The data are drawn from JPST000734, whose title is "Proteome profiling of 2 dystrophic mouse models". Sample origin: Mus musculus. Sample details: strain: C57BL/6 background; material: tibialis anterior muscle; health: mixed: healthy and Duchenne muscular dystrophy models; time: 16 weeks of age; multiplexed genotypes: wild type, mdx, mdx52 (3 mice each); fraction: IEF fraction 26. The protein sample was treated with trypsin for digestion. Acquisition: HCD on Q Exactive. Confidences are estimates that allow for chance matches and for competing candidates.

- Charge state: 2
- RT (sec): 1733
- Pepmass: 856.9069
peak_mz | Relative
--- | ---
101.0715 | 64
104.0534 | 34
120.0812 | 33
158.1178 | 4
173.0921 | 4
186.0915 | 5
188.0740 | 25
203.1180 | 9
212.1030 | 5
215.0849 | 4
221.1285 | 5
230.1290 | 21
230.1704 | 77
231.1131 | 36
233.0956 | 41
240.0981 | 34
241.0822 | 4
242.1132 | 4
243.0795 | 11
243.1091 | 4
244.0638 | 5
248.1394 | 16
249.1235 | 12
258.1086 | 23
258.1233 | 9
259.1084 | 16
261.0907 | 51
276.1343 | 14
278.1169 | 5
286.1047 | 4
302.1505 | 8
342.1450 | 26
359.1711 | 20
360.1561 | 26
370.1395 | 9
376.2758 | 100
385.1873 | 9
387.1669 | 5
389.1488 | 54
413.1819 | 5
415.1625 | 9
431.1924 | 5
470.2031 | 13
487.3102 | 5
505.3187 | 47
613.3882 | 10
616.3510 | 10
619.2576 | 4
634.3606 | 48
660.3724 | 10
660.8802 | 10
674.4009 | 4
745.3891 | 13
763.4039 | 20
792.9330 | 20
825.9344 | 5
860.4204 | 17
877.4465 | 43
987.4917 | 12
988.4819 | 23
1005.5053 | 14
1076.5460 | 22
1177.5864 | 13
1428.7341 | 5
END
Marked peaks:
m/z 376.2758: y1
m/z 505.3187: y2
m/z 634.3606: y3
m/z 763.4039: y4
m/z 877.4465: y5
m/z 1005.5053: y6
m/z 1076.5460: y7
m/z 1177.5864: y8
m/z 261.0907: b2
m/z 389.1488: b3
m/z 487.3102: y2-18
m/z 616.3510: y3-18
m/z 745.3891: y4-18
m/z 860.4204: y5-17
m/z 987.4917: y6-18
m/z 988.4819: y6-17
m/z 243.0795: b2-18
m/z 619.2576: b5-18
m/z 233.0956: a2
m/z 173.0921: int TA
m/z 221.1285: int FT-28
m/z 231.1131: int FT-18
m/z 240.0981: int EQ-18
m/z 243.1091: int QN
m/z 248.1394: int QF-28
m/z 249.1235: int FT
m/z 258.1086: int EQ
m/z 276.1343: int QF
m/z 101.0715: imm Q
m/z 104.0534: imm M
m/z 120.0812: imm F
m/z 230.1704: intact tag
Call: MEQFTAQNEEEK(tmt) 0.99
Molecular formula: C69[13C]4H114N17[15N]O27S
Monoisotopic mass: 1711.7926 Da
Precursor error: +3.9 ppm
Explained intensity: 74%
From protein: Synaptopodin-2 (Synpo2, Q91YE8)
Precursor neutral mass: 1711.799 Da
Residues the ladder does not order: M1-E2